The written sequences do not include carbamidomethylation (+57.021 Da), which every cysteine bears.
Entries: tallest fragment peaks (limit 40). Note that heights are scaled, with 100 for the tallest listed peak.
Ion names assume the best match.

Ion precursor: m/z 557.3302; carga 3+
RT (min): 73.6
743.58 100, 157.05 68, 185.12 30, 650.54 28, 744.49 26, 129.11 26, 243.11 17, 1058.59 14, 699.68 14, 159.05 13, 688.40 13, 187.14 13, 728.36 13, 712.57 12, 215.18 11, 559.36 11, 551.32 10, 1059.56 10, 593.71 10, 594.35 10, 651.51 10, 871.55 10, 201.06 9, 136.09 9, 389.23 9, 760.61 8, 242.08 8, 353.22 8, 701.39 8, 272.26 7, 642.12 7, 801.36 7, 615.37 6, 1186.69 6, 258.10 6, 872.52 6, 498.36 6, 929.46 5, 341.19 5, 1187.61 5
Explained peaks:
389.23,y3 +LEK
559.36,y5 +AV
688.40,y6 +E
801.36,y7 +L
929.46,y8 +Q
1058.59,y9 +E
1186.69,y10 +K
593.71,y10^2
650.54,y11^2 +L
699.68,y12^2 +V
743.58,y13^2 +S
185.12,b2 +AL
272.26,b3 +S
129.11,y1-H2O
258.10,y2-H2O
353.22,b4-H2O
157.05,a2
551.32,p-H2O^3
1059.56,y9 M+1
1187.61,y10 M+1
Proposed sequence: ALSVLKEQLEAVLEK
Est. probability: 0.99
Theoretical neutral mass: 1668.9662 Da; Protein: Transmembrane protein 94 (Tmem94, Q7TSH8); Residues whose order the peaks leave open: A1-L2, A11-V12, L13-K15

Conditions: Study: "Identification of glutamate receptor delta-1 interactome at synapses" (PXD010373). The biological material was derived from Mus musculus. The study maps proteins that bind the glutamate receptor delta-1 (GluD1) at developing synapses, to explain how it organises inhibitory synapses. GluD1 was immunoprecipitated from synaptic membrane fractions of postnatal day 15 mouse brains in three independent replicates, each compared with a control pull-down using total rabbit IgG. Protein cleavage by trypsin. Fragment spectra were generated by HCD and measured on Orbitrap Fusion Lumos. The fragment scans are low resolution (about ±0.5 m/z).